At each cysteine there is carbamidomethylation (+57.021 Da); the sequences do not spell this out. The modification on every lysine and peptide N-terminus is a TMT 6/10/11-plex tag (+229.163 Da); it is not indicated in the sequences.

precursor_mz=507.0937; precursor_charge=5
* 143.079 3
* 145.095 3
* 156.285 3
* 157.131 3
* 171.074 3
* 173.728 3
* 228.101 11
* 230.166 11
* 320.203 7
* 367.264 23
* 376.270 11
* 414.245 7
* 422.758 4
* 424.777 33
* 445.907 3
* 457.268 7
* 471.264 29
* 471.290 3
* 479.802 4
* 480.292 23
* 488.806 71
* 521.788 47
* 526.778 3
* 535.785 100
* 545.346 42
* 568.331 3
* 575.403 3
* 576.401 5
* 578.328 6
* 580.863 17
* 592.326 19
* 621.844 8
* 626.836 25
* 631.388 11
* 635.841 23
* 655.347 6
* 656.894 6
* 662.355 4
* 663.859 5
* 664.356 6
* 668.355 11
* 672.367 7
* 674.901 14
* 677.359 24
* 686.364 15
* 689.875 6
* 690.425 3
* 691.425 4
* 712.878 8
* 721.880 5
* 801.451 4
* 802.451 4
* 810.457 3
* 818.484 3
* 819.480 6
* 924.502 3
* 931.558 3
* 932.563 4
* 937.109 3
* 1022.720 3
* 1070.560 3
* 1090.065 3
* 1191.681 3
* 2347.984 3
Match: QARLENELSTALQDKK
How sure: almost certain
Formula: C101[13C]12H194N27[15N]3O34
Precursor mass error: -14.4 ppm
Bonds covered: 11 of 15
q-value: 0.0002
From protein: Nuclear mitotic apparatus protein 1 (Numa1, E9Q7G0)
Position in protein: 357-372
Neutral mass: 2530.432 Da
Order not fixed by the main ion series: Q1-E5
Labelled peaks: 535.79 = b7++, 488.81 = y4++, 545.35 = y5++, 424.78 = y3++, 471.26 = b6++, 626.84 = b9-H2O++, 677.36 = b10-H2O++, 635.84 = b9++, 480.29 = y4-NH3++, 367.26 = y2++, 592.33 = b8++, 580.86 = y6++, 686.36 = b10++, 674.90 = y8++, 631.39 = y7++, 230.17 = intact tag, 376.27 = y1, 712.88 = b11-H2O++, 414.25 = b5++, 721.88 = b11++, 479.80 = y4-H2O++, 810.46 = b5-NH3, 1070.56 = b7, 568.33 = b3-NH3, 526.78 = b7-H2O++, 924.50 = b6-NH3

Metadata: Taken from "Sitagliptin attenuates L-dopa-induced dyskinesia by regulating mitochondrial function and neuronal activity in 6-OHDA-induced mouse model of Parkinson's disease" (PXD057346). Species sampled: Mus musculus. Sample details: run type: fraction series; material: striatum; mixed conditions: vehicle + L-dopa and sitagliptin + L-dopa; fraction: fraction 05. The digesting enzyme was trypsin. Fragmentation by HCD; spectra measured on Orbitrap Exploris 240.